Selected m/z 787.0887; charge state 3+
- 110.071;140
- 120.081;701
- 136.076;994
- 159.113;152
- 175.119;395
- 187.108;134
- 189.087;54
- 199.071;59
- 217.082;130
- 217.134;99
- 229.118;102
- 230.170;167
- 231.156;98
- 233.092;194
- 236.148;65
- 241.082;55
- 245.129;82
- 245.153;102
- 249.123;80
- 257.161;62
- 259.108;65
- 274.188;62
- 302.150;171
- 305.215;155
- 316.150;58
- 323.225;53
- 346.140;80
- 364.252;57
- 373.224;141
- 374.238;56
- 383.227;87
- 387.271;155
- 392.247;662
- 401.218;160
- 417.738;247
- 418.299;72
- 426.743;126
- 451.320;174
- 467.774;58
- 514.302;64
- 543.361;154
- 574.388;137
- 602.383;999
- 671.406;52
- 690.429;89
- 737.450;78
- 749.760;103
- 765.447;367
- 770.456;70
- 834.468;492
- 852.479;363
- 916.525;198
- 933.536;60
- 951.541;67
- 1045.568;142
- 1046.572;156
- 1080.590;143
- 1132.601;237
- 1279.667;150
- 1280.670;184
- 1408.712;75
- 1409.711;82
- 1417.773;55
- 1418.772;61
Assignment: [+304.2071]-SPLYSVEFSEEPFGVIVR, probability 0.99
Modifications: a TMTpro tag on the N-terminus
Theoretical neutral mass: 2358.2432 Da
Bonds covered: 14 of 17
Protein's organism: Homo sapiens
Cleavage: one end was not made by the enzyme
Stretches of unproven order: P2-L3, E11-P12, G14-V15
Ion assignments: {"b3": 602.383, "immonium Y": 136.076, "immonium F": 120.081, "b1": 392.247, "b5-18": 834.468, "y1": 175.119, "b4": 765.447, "b5": 852.479, "y10": 1132.601, "y8": 916.525, "y11 iso1": 1280.670, "int PFG": 302.150, "int PFGV": 401.218, "y9 iso1": 1046.572, "intact tag": 305.215, "y3": 387.271, "y5": 543.361, "int SV-28": 159.113, "y11": 1279.667, "b7": 1080.590, "y9": 1045.568, "a3": 574.388, "int SV": 187.108, "int SE": 217.082, "int VE": 229.118, "int PF-28": 217.134, "y6": 690.429, "y12 iso1": 1409.711, "int PF": 245.129, "a4": 737.450, "y12": 1408.712, "y7-17": 770.456, "b6": 951.541, "int PFGVI": 514.302, "y2": 274.188, "y2-17": 257.161, "b6-18": 933.536, "int SE-18": 199.071, "int SVE": 316.150, "a1": 364.252, "int SE-28": 189.087}

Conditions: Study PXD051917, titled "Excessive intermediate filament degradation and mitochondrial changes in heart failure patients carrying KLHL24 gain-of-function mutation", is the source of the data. Species: Homo sapiens. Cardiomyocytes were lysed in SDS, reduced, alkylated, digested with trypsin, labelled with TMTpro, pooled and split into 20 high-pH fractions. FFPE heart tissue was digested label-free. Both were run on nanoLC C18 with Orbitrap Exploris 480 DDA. The sample was digested using trypsin. Instrument: Orbitrap Exploris 480 (fragmentation by HCD).